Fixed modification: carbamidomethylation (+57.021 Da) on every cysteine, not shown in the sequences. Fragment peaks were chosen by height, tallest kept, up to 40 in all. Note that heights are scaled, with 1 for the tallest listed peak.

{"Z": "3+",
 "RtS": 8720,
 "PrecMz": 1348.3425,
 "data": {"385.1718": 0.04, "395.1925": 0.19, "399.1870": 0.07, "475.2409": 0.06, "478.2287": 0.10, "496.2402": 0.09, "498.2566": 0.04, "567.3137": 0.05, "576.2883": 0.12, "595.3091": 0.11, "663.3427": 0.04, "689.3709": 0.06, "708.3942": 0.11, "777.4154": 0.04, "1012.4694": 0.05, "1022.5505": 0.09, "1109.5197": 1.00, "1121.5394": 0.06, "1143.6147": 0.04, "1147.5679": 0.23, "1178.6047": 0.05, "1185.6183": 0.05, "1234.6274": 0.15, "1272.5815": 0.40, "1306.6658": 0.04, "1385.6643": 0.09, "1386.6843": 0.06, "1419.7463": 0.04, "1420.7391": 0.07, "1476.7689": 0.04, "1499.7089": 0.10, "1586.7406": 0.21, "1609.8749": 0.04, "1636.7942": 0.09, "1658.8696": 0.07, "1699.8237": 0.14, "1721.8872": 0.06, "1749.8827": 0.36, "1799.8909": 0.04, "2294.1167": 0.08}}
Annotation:
395.1925	int(PPAE)
399.1870	b4-H2O
475.2409	y4
478.2287	int(SNLY)
496.2402	int(PPAET)
498.2566	b5-H2O
576.2883	y5
595.3091	b6-H2O
663.3427	int(PLTDHV)
689.3709	y6
708.3942	b7-H2O
1012.4694	y8
1109.5197	y9
1147.5679	y20²⁺
1178.6047	b11
1272.5815	y10
1306.6658	b12
1385.6643	y11
1419.7463	b13
1476.7689	b14
1499.7089	y12
1586.7406	y13
1636.7942	b15
1699.8237	y14
1721.8872	a16
1749.8827	b16
2294.1167	y20
Proposed peptide: LSESVPLTDHVQLGCIPPAETVLSNLYPCYITGWGR (90%)
Modified residues: only the fixed ones
Precursor mass error: +2.2 ppm
Bond coverage: 16 of 35
Protein match: Elastase 3 like (ela3l, A0A671XXK1)
Taxon: Sparus aurata
Neutral mass: 4042.006 Da

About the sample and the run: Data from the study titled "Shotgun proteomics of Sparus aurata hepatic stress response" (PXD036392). Sample source (organism): Sparus aurata. Recorded for this sample: material: liver; trial: net handling; time: 45 days. Proteolysis was carried out with trypsin. MS instrument: Q Exactive.